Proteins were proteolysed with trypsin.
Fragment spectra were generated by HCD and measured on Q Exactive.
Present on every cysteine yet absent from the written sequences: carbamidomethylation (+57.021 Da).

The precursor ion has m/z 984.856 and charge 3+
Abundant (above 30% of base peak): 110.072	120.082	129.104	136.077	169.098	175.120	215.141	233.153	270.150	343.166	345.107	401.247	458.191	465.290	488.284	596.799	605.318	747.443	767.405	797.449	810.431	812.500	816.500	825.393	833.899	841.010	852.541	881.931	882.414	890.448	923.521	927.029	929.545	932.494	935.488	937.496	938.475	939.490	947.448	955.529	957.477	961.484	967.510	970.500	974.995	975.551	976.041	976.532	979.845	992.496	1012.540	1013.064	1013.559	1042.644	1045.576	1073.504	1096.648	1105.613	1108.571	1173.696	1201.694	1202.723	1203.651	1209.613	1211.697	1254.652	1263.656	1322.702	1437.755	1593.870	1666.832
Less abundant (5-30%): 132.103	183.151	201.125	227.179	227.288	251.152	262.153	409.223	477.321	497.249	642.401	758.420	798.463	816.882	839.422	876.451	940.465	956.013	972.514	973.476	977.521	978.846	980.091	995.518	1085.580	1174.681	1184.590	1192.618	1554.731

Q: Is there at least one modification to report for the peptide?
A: No.

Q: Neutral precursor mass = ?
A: The expression (m/z − 1.00728) × 3 evaluates to 2951.546 Da.

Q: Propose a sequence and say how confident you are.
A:
1) IITHPNFNGNTLDNDIMLIKLSSPATL (confidence 99%)

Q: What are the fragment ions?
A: immonium H (110.072), immonium F (120.082), y1 (132.103), y2-H2O (215.141), b2 (227.179), y2 (233.153), int PAT (270.150), int LDN (343.166), int DND (345.107), y4 (401.247), int LDND (458.191), b4 (465.290), y5 (488.284), b11-NH3++ (596.799), b11++ (605.318), y14++ (758.420), y8-H2O (798.463), y8 (816.500), b15-NH3++ (825.393), b15++ (833.899), b16-NH3++ (881.931), b16++ (890.448), b8 (937.496), b17-NH3++ (947.448), parent-H2O+++ (978.846), y10 (1042.644), b10 (1108.571), y11 (1173.696), b11 (1209.613), b12 (1322.702), b13 (1437.755), b15 (1666.832)

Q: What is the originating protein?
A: Trypsin (P00761, Sus scrofa), residues 78 to 104.

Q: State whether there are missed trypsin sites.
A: Missed cleavage count: 1; located after K20.

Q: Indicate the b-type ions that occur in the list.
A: b2, b4, b8, b10, b11, b12, b13, b15 and b16.

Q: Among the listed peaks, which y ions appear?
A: y1, y2, y4, y5, y8, y10, y11 and y14.